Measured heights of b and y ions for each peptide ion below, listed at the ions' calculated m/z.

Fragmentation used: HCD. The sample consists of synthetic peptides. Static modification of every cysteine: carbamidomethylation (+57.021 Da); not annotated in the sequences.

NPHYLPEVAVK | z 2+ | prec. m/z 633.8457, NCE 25
147.113 2 y1+
349.162 1 b3+
512.225 1 b4+
528.298 100 y9++
576.824 4 y10++
642.382 3 y6+
755.466 4 y7+
918.529 6 y8+
1055.588 2 y9+

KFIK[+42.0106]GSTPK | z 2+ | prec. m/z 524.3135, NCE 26
147.113 25 y1+
244.166 80 y2+
276.171 13 b2+
345.213 5 y3+
389.255 6 b3+
460.266 15 y8++
489.267 29 y5+
559.360 15 b4+
616.382 4 b5+
659.372 36 y6+
703.414 5 b6+
772.456 51 y7+
804.461 68 b7+
919.525 100 y8+

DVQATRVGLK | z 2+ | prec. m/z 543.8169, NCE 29
147.113 22 y1+
215.103 28 b2+
317.218 11 y3+
343.161 28 b3+
414.198 6 b4+
416.287 11 y4+
436.769 100 y8++
486.303 50 y9++
572.388 6 y5+
671.347 6 b6+
673.436 28 y6+
744.473 72 y7+
827.437 11 b8+
872.531 56 y8+
940.521 28 b9+

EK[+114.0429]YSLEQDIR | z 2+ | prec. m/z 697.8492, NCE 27
175.119 9 y1+
288.203 39 y2+
372.188 22 b2+
403.230 9 y3+
531.289 19 y4+
535.251 14 b3+
622.283 1 b4+
633.328 4 y9++
660.331 48 y5+
735.367 2 b5+
773.415 21 y6+
860.447 65 y7+
864.410 2 b6+
992.468 1 b7+
1023.511 100 y8+
1107.495 7 b8+
1220.579 2 b9+

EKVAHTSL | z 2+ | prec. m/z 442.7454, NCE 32
110.071 55 immonium H
132.102 94 y1+
219.134 100 y2+
320.182 18 y3+
357.213 22 b3+
377.198 33 b7++
378.224 24 y7++
457.241 75 y4+
528.278 55 y5+
565.309 43 b5+
627.346 80 y6+

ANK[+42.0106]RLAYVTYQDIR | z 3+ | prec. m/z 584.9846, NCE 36
175.119 17 y1+
186.087 3 b2+
256.651 3 b4++
288.203 100 y2+
313.193 5 b5++
347.680 3 y5++
348.711 5 b6++
356.193 2 b3+
403.230 12 y3+
430.243 3 b7++
512.294 12 b4+
530.301 1 b9++
531.289 29 y4+
625.378 14 b5+
694.352 47 y5+
696.415 45 b6+
784.433 7 y12++
795.400 78 y6+
841.455 3 y13++
859.478 54 b7+
894.468 19 y7+
958.547 10 b8+
1057.531 8 y8+
1059.595 4 b9+

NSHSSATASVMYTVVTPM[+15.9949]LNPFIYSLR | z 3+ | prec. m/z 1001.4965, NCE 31
175.119 25 y1+
288.203 6 y2+
339.141 7 b3+
375.235 15 y3+
422.183 12 b9++
426.173 15 b4+
471.717 23 b10++
537.238 28 b11++
538.298 36 y4+
584.242 19 b6+
618.769 9 b12++
669.293 13 b13++
683.863 65 y11++
685.290 12 b7+
734.387 14 y12++
756.327 28 b8+
843.359 28 b9+
895.504 67 y7+
942.428 42 b10+
1009.547 37 y8+
1073.468 59 b11+
1122.631 24 y9+
1236.531 15 b12+
1337.579 13 b13+
1366.719 100 y11+
1467.766 35 y12+
1535.716 6 b15+
1566.835 28 y13+

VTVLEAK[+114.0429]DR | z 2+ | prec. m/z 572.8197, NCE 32
175.119 10 y1+
201.123 36 b2+
300.192 4 b3+
423.227 6 y6++
532.284 20 y3+
603.321 34 y4+
732.363 100 y5+
845.448 72 y6+
1045.564 9 y8+

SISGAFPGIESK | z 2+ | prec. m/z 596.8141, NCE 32
147.113 4 y1+
201.123 41 b2+
234.145 7 y2+
288.155 6 b3+
315.676 3 y6++
345.177 7 b4+
363.187 8 y3+
389.211 3 y7++
416.214 2 b5+
476.271 3 y4+
533.293 5 y5+
630.346 100 y6+
777.414 25 y7+
848.451 6 y8+
905.473 15 y9+
992.505 65 y10+

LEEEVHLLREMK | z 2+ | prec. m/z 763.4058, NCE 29
243.134 45 b2+
278.153 16 y2+
501.219 13 b4+
563.297 17 y4+
577.821 14 y9++
624.833 46 b10++
642.342 67 y10++
676.381 58 y5+
690.353 44 b11++
706.864 33 y11++
737.346 20 b6+
789.465 44 y6+
850.430 21 b7+
926.524 100 y7+
1025.592 15 y8+
1248.658 17 b10+
1283.678 34 y10+

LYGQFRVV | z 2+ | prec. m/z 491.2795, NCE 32
118.086 3 y1+
277.155 7 b2+
334.176 1 b3+
373.256 2 y3+
520.324 10 y4+
648.383 6 y5+
705.404 100 y6+
868.468 33 y7+